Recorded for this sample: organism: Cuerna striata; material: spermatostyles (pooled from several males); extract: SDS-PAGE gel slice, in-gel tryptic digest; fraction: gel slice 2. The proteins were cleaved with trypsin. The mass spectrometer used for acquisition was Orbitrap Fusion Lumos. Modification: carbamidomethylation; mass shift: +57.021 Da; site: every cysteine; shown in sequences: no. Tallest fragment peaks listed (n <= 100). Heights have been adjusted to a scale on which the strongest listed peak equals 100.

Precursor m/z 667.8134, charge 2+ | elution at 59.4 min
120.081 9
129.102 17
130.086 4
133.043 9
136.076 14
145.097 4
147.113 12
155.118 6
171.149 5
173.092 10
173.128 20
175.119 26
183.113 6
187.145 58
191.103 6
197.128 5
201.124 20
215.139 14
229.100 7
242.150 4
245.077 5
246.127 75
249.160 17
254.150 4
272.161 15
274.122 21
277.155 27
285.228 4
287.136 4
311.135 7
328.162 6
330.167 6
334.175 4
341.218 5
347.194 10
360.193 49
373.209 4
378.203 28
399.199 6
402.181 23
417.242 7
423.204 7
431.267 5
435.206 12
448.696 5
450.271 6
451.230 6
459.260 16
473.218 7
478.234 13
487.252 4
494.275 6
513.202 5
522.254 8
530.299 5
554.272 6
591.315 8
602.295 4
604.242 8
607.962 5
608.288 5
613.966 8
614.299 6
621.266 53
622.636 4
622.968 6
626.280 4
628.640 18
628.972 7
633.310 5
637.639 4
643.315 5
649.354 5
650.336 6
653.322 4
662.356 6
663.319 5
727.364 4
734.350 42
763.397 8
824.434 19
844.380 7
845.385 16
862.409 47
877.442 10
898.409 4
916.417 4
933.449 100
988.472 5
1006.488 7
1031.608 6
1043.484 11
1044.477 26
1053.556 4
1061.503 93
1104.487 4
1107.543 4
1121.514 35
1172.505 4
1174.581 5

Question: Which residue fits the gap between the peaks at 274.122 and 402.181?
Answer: The interval measures 128.059 and matches glutamine (Q), residue mass 128.059.

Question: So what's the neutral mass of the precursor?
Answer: 1333.612 Da = 2 × (m/z − 1.00728).

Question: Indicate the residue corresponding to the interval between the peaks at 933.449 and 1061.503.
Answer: The gap amounts to 128.054; the matching residue is glutamine (Q) at residue mass 128.059.

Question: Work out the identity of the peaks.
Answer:
- y1 +R, 175.119
- y3 +ME, 435.206
- y5 +GE, 621.266
- y5(2+), 311.135
- y6 +I, 734.350
- y7 +Q, 862.409
- y8 +A, 933.449
- y9 +Q, 1061.503
- y10 +L, 1174.581
- b2 +CL, 274.122
- b3 +Q, 402.181
- b4 +A, 473.218
- y2-17, 287.136
- y5-17, 604.242
- y7-17, 845.385
- y8-17, 916.417
- y9-18, 1043.484
- y9-17, 1044.477
- y9-18(2+), 522.254
- a1, 133.043
- a2, 246.127
- int LQ, 242.150
- int QAQ, 328.162

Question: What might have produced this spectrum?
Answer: CLQAQIGEMER
Confidence: 0.99
Probably mixed in: TLDENTALMAEK/2 at m/z 668.33, with y1 147.113, b2 215.139, b3 330.167, y3 347.194, y4 478.234, y5 591.315, y6 662.356, y7 763.397, y8 877.442, y9 1006.488, y10 1121.514